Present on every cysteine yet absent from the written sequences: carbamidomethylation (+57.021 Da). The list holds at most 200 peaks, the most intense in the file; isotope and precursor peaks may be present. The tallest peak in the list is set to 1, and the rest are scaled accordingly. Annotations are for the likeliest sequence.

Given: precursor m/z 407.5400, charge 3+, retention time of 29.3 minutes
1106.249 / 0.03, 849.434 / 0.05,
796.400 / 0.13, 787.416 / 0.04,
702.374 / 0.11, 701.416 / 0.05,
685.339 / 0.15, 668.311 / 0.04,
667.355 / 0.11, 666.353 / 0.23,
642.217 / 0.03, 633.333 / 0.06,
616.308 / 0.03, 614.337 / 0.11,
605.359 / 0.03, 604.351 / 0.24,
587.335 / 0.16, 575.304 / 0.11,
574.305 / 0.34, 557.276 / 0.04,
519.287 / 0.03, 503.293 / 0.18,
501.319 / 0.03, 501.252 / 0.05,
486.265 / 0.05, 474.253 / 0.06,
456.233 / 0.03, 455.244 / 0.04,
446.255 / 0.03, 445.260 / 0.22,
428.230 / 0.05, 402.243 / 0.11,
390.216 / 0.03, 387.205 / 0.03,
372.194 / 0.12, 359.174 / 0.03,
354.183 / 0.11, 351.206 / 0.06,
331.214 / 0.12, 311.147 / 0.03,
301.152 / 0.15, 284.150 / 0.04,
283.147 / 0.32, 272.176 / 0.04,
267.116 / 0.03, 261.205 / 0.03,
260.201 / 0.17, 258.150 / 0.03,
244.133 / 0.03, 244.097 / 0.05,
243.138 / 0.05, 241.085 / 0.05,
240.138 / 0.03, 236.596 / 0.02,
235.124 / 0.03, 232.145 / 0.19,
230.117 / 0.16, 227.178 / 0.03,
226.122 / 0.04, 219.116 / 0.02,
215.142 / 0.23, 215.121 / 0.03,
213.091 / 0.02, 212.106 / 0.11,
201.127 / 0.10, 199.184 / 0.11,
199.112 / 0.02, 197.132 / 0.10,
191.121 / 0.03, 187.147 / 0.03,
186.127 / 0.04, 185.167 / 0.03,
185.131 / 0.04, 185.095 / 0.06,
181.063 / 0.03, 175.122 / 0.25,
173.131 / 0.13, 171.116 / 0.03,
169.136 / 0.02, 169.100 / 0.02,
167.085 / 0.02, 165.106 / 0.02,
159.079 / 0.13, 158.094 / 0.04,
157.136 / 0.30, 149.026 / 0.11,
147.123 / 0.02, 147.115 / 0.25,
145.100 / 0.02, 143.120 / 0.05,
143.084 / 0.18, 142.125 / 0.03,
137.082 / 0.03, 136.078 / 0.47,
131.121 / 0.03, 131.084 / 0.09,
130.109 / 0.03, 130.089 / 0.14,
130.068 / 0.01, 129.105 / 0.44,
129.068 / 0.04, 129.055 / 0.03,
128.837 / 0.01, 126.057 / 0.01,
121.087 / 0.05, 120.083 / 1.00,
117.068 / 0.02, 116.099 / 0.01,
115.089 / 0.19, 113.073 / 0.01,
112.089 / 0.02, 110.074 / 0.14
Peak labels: 112.089 is imm R-NH3, 115.089 is a2, 120.083 is imm F, 121.087 is imm F isotope, 143.084 is b2, 158.094 is y1-NH3, 175.122 is y1, 212.106 is b3-H2O, 215.121 is y2-NH3, 230.117 is b3, 232.145 is y2, 283.147 is b4-H2O, 284.150 is b4-H2O isotope, 301.152 is b4, 331.214 is y3, 354.183 is b5-H2O, 372.194 is b5, 428.230 is y4-NH3, 445.260 is y4, 501.252 is b6-H2O, 557.276 is y5-NH3, 574.305 is y5, 575.304 is y5 isotope, 685.339 is y6-NH3, 849.434 is y7
Top hit: AASAAFQENVGR
Chance of being right: 90%
Calculated mass: 1219.5945 Da
Precursor error: +3.0 ppm
Matched intensity: 39%
Protein: Tubulin-specific chaperone D (TBCD, Q9BTW9)
Precursor neutral mass: 1219.598 Da

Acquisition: organism=Homo sapiens. The enzyme used for digestion was trypsin. For these spectra the fragmentation method was HCD.